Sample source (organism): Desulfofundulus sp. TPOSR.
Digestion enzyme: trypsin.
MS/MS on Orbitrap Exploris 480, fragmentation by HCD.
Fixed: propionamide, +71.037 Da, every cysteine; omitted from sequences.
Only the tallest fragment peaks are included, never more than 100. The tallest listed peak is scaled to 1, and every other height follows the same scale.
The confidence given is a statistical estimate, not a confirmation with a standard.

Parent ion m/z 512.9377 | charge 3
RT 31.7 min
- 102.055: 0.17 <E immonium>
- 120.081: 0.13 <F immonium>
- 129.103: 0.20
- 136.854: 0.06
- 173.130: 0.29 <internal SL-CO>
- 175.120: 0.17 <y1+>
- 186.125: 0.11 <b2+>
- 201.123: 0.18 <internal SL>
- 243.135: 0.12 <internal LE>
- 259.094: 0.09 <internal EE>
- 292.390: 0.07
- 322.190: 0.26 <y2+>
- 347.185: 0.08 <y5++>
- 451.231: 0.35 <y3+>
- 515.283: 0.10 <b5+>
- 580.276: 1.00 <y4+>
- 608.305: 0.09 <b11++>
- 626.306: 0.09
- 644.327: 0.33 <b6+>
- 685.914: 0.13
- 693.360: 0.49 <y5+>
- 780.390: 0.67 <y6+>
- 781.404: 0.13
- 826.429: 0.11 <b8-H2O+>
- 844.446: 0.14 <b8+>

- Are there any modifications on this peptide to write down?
  No, none to report.

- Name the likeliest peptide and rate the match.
  #1 GKSLEELSLEEFR	99%

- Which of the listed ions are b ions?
  b2, b5, b6, b8 and b11.

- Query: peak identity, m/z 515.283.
  The peak at m/z 515.283 comes from b5+, that is, the first 5 residues (GKSLE), charge 1+.